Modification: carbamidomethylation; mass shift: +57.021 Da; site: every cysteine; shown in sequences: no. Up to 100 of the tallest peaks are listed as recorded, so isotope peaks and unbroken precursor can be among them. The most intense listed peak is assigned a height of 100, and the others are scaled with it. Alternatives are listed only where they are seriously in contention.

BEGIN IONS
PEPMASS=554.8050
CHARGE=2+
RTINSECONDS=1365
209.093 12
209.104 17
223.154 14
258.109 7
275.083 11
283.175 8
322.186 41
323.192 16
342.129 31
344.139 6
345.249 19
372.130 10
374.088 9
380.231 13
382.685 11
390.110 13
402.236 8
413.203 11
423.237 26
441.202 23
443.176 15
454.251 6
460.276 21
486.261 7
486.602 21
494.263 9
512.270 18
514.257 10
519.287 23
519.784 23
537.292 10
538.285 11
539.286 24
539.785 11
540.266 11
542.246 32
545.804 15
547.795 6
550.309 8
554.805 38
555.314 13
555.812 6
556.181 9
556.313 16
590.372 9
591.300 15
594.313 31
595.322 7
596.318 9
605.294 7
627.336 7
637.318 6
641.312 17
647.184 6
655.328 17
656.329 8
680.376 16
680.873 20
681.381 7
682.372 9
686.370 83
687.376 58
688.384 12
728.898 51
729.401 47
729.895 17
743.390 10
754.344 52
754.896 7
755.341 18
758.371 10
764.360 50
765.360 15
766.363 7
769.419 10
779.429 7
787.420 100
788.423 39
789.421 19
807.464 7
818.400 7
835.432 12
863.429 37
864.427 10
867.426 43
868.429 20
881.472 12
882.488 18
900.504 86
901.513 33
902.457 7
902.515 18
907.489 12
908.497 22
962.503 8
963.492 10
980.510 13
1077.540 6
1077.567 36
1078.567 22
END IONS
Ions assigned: y(7) 787.420, y(8) 900.504, y(6) 686.370, y(6) isotope 687.376, b(7) 764.360, b(3) 322.186, y(7) isotope 788.423, precursor++ 554.805, b(8) 863.429, y(8) isotope 901.513, int(PED) 342.129, b(4) 423.237, y(9)++ 519.287, int(PEDV) 441.202, y(9)++ isotope 519.784, y(4) 460.276, y(7) 2nd isotope 789.421, y(3) 345.249, y(8)-H2O 882.488, y(8) 2nd isotope 902.515, b(2) 209.104, b(3) isotope 323.192, b(7) isotope 765.360, int(TPED) 443.176, precursor-H2O++ 545.804, y(6) 2nd isotope 688.384, a(8) 835.432, int(PEDVV) 540.266, b(7)++ 382.685, y(7)-H2O 769.419, b(8) isotope 864.427, b(9) 962.503, b(7) 2nd isotope 766.363
Sequence: AHITPEDVVK 0.99
PTMs: none
Elemental formula: C49H81N13O16
Mass error: +2.7 ppm
Explained intensity: 49%
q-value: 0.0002
Residues the ladder does not order: P5-E6

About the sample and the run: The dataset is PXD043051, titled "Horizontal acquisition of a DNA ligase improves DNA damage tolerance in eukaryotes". Sample: Adineta vaga. Sample conditions: material: whole animal soluble protein extract. The peptides result from digestion with trypsin. Instrument = timsTOF Pro.